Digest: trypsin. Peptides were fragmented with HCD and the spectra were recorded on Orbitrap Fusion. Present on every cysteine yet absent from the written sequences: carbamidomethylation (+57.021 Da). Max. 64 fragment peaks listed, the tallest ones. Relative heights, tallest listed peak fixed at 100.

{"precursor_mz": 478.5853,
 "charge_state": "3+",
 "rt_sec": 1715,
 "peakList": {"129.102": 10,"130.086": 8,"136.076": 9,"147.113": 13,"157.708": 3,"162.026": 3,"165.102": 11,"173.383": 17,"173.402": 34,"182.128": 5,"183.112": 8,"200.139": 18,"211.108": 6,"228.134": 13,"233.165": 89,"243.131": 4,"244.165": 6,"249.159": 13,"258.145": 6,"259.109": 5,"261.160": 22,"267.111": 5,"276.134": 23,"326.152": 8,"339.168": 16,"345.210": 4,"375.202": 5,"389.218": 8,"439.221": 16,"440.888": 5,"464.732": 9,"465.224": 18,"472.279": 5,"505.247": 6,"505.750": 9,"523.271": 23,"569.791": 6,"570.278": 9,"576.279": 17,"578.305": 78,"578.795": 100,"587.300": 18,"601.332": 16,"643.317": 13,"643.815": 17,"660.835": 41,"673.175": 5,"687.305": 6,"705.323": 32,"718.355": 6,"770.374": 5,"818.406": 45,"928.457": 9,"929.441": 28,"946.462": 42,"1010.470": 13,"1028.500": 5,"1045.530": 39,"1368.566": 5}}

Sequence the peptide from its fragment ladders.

Precursor (3+) at m/z 478.5853: neutral mass 1432.734 Da.

y ions read from the C-terminal end; the starting point is water plus a proton (19.018):
y1 147.113: +128.095 = K
y3 439.221: +292.108 = a gap consistent with E + Y
y4 576.279: +137.058 = H
y5 705.323: +129.044 = E
y6 818.406: +113.083 = L/I
y7 946.462: +128.056 = Q
y8 1045.530: +99.068 = V
Remainder from the last y ion to MH+: 388.21 = residues left unassigned

The b series is read from the N-terminus and starts from a proton (1.007):
b2 261.160: +260.153 = a gap consistent with F + L/I
b3 389.218: +128.058 = Q

The steps fix {260.153}QVQLEH{292.108}K, where a mass stands for residues that they leave open. L stands for leucine or isoleucine, which have the same mass.

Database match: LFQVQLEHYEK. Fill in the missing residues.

260.153: LF, 260.152 by calculation
292.108: YE, 292.106 by calculation
Calculated mass 1432.735 Da; observed 1432.734 Da.

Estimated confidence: confident
Matched peaks: 129.102 (y1-H2O), 130.086 (y1-NH3), 136.076 (immonium Y), 147.113 (y1), 200.139 (int. QV-CO), 211.108 (y3-H2O²⁺), 228.134 (int. QV), 233.165 (a2), 258.145 (y2-H2O), 261.160 (b2), 267.111 (int. EH), 276.134 (int. FQ), 375.202 (int. FQV), 389.218 (b3), 439.221 (y3), 464.732 (y7-H2O²⁺), 465.224 (y7-NH3²⁺), 523.271 (y8²⁺), 576.279 (y4), 587.300 (y9²⁺), 660.835 (y10²⁺), 687.305 (y5-H2O), 705.323 (y5), 818.406 (y6), 928.457 (y7-H2O), 929.441 (y7-NH3), 946.462 (y7), 1028.500 (y8-NH3), 1045.530 (y8)